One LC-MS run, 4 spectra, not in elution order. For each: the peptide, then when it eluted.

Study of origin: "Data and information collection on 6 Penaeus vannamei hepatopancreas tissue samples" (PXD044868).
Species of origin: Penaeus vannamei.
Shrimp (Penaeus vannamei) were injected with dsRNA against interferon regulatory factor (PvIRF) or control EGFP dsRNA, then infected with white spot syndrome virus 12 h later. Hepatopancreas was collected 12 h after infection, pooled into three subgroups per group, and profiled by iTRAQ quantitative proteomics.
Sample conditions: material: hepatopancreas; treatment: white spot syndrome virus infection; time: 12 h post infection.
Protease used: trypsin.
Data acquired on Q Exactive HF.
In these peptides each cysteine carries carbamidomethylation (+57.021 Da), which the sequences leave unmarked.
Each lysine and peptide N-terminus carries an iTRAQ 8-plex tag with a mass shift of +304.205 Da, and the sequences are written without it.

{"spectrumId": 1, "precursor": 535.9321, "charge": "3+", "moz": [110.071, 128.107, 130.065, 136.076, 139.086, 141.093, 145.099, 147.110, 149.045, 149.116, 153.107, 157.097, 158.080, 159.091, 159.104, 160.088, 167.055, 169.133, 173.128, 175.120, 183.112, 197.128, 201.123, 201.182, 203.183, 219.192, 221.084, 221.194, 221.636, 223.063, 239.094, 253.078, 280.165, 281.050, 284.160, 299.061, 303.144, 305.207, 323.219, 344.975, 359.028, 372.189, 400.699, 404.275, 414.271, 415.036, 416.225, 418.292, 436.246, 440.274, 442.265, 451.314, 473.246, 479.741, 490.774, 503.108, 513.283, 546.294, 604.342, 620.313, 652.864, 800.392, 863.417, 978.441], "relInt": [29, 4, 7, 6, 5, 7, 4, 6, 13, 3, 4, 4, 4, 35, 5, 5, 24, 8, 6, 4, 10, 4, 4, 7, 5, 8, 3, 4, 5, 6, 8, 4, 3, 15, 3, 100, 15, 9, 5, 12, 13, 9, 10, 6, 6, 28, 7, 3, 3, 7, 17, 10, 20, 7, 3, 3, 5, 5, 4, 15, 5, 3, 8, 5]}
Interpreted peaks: y1 +R (175.12); y3^2 +SG (160.09); y4 +P (416.23); y5 +G (473.25); y6 +F (620.31); y8 +GW (863.42); y9 +D (978.44); b1 +H (442.27); b1^2 (221.64); b3^2 +WD (372.19); b4 +G (800.39); b4^2 (400.70); a1 (414.27); Imm-H (110.07); Imm-W (159.09)
ID: HWDGWFGPSGR (99%)
tR = 41.0 min

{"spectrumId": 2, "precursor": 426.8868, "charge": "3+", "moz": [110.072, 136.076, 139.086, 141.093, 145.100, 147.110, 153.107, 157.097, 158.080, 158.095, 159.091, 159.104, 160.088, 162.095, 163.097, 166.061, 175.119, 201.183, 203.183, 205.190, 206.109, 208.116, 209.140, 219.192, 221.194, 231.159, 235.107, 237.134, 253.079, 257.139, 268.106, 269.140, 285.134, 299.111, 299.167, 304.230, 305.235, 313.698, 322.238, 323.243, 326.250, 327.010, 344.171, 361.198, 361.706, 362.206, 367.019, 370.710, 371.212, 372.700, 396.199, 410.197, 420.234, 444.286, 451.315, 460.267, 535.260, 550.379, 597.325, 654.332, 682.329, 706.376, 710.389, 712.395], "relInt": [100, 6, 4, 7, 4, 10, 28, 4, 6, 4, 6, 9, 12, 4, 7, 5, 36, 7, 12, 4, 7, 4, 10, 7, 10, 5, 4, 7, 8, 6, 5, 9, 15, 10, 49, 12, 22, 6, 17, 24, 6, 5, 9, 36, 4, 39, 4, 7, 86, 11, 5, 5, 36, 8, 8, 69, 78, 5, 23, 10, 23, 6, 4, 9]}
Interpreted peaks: y1 +R (175.12); y2 +W (361.20); y3 +V (460.27); y4 +H (597.33); y4^2 (299.17); y5^2 +F (372.70); b1 +D (420.23); b2 +D (535.26); b3 +F (682.33); b4^2 +H (410.20); y1-17 (158.10); y2-17 (344.17); a3 (654.33); internal HV-28 (209.14); internal HV (237.13); internal FH-28 (257.14); internal FH (285.13); Imm-H (110.07); Imm-W (159.09)
ID: DDFHVWR (99%)
tR = 33.4 min

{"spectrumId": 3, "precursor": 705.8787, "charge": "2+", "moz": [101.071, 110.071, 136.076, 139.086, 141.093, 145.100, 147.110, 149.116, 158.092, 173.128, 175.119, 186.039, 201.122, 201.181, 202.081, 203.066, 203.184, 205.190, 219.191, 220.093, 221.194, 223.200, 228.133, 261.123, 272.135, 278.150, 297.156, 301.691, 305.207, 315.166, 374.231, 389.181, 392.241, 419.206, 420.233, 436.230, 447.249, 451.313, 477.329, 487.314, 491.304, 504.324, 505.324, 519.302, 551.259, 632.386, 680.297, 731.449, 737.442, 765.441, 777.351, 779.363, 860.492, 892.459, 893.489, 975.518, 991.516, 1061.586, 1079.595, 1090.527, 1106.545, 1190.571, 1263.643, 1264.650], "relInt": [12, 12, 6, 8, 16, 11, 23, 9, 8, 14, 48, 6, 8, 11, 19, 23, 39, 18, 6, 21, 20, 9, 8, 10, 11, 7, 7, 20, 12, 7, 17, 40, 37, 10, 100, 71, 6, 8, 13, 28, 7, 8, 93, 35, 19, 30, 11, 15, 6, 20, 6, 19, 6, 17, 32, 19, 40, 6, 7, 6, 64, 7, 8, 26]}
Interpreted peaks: y1 +R (175.12); y3 +FN (436.23); y4 +D (551.26); y5 +E (680.30); y6 +V (779.36); y7 +L (892.46); y8 +V (991.52); b1 +D (420.23); b2 +V (519.30); b3 +L (632.39); b4 +V (731.45); b5 +E (860.49); b6 +D (975.52); y1-17 (158.09); y2-17 (272.14); y3-17 (419.21); a1 (392.24); a2 (491.30)
ID: DVLVEDFNR (99%)
tR = 41.8 min

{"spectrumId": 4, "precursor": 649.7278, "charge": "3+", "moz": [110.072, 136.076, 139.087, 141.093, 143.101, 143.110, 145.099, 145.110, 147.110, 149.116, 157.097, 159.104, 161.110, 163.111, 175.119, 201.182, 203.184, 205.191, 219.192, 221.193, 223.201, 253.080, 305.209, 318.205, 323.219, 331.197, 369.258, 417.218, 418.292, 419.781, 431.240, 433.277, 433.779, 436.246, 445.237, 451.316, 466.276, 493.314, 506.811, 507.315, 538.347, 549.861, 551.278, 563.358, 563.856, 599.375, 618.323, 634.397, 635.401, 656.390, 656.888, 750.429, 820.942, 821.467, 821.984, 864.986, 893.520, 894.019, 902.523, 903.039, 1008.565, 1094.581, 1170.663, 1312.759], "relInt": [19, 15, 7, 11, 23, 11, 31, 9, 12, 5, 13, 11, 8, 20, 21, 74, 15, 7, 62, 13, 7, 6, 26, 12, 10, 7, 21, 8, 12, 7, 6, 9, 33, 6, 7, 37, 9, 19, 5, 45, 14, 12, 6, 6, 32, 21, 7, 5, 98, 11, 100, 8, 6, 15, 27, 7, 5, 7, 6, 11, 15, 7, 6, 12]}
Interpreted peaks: y1 +K (451.32); y2 +S (538.35); y3 +P (635.40); y3^2 (318.21); y4 +D (750.43); y5 +A (821.47); b1^2 +K (369.26); b2^2 +E (433.78); b3^2 +F (507.32); b4^2 +L (563.86); b5^2 +A (599.38); b6 +D (1312.76); b6^2 (656.89)
ID: KEFLADPSK (99%)
tR = 32.7 min